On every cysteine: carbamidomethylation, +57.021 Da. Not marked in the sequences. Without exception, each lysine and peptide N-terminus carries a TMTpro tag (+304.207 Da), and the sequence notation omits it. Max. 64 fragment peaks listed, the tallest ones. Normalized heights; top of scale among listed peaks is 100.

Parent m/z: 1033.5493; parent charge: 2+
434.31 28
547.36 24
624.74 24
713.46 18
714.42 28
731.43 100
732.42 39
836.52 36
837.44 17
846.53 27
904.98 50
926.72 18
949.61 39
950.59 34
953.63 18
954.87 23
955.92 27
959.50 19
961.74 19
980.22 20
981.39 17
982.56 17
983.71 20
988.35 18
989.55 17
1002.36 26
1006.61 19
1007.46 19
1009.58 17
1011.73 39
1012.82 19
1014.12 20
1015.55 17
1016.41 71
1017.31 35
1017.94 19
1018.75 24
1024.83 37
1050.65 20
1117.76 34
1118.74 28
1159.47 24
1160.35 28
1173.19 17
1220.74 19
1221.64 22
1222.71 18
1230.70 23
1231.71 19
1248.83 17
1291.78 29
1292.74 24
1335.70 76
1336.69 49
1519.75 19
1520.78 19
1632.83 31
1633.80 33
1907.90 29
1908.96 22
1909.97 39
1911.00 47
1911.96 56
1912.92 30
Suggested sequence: EICELTGIDQSVLER (0.99)
Modifications: only the fixed ones
Elemental formula: C81[13C]7H149N21[15N]2O31S
Mass error: +7.5 ppm
Share of listed intensity explained: 48%
Bond coverage: 8 of 14
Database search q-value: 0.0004
Protein: Unconventional myosin-Ib (MYO1B, O43795)
Stretches of unproven order: C3-E4, Q10-R15
Assignments: y6 = 731.43; b9 = 1335.70; y9 = 1016.41; b9+i = 1336.69; b5 = 949.61; y6+i = 732.42; prec-18(2+) = 1024.83; b4 = 836.52; y9+i = 1017.31; y10 = 1117.76; y14+i = 1633.80; y14 = 1632.83; y6-17 = 714.42; y10+i = 1118.74; b1 = 434.31; y7 = 846.53; b2 = 547.36; y11 = 1230.70; b6 = 1050.65; y13 = 1519.75; y8 = 959.50; b8 = 1220.74; y13+i = 1520.78; y11+i = 1231.71; y6-18 = 713.46; b4+i = 837.44

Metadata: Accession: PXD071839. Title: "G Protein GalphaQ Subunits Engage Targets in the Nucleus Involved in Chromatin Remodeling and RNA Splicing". The sample material stems from Homo sapiens. Recorded for this sample: strain: HEK293A; material: cells; extract: streptavidin pulldown of biotinylated proteins; multiplexed conditions: Galphaq(Q209L)-TurboID, Galphaq(wild type)-TurboID, TurboID-CaaX control. Digested with trypsin. Fragmentation: CID; instrument: Orbitrap Fusion. Fragments were measured at unit resolution, so match them within 0.5 m/z.